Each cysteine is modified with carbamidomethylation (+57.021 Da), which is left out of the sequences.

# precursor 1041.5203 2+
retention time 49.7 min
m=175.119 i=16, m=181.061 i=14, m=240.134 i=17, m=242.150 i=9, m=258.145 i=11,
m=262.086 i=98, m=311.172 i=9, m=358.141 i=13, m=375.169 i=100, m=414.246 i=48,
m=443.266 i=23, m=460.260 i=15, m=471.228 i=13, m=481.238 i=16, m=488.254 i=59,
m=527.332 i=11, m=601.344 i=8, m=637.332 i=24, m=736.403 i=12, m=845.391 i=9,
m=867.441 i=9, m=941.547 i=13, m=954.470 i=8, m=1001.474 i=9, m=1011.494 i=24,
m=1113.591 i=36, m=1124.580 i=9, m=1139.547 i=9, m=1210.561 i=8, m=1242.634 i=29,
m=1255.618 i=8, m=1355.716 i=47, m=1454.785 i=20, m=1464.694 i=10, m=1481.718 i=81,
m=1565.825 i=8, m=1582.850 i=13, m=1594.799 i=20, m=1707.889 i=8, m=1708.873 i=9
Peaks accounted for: {"240.13": "int. IGS-H2O", "258.15": "int. IGS", "262.09": "b2", "311.17": "b3-CH4SO", "358.14": "b3-NH3", "375.17": "b3", "460.26": "a4", "471.23": "b4-NH3", "481.24": "y4", "488.25": "b4", "601.34": "b5", "637.33": "y6", "736.40": "y7", "867.44": "y8", "954.47": "y9", "1011.49": "y10", "1124.58": "y11", "1255.62": "y12", "1464.69": "y14-NH3", "1481.72": "y14", "1594.80": "y15", "1707.89": "y16"}
Suggested sequence: NM[+15.9949]IILPEMIGSMVGVYNGK [99%]
Mods: oxidation on M2
Theoretical neutral mass: 2081.0359 Da
Backbone bonds with an ion: 12 of 18

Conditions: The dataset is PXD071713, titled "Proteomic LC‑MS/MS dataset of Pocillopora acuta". The material is from Pocillopora acuta. Experimental condition: material: whole larvae (pool of 10); time: stage 4 settler. Digestion of the proteins employed trypsin. Fragmentation by HCD; spectra measured on Q Exactive HF.